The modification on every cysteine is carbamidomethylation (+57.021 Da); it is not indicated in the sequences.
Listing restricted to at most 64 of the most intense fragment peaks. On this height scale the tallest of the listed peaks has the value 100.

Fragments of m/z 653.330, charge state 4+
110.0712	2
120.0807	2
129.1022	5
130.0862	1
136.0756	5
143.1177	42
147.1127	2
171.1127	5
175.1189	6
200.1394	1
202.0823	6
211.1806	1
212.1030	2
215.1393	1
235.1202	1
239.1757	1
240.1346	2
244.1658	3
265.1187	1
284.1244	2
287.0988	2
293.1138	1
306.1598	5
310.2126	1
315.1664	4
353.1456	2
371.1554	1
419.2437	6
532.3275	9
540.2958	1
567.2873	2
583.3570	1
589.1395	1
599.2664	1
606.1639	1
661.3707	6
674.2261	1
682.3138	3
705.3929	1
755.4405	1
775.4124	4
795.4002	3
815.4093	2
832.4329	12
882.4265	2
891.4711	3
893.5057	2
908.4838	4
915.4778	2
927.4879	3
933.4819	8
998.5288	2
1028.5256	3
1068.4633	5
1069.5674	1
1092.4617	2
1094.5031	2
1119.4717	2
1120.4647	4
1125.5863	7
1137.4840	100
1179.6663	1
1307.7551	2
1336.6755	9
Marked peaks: {"147.1127": "y1", "244.1658": "y2", "705.3929": "y6", "891.4711": "y7", "1028.5256": "y8", "1125.5863": "y9", "1336.6755": "y11", "202.0823": "b2", "315.1664": "b3", "129.1022": "y1-H2O", "130.0862": "y1-NH3", "110.0712": "Imm-H", "120.0807": "Imm-F", "136.0756": "Imm-Y"}
What it could be:
1) SNIVPGESVEYVPNPHWFGEKPK - 0.90
Monoisotopic mass: 2609.2914 Da; Share of listed intensity explained: 16%; Bonds covered: 9 of 22; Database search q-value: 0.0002; Measured neutral mass: 2609.291 Da; Termini: one end was not made by the enzyme

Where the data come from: Proteolysis: trypsin. For these measurements the instrument was Orbitrap Exploris 480.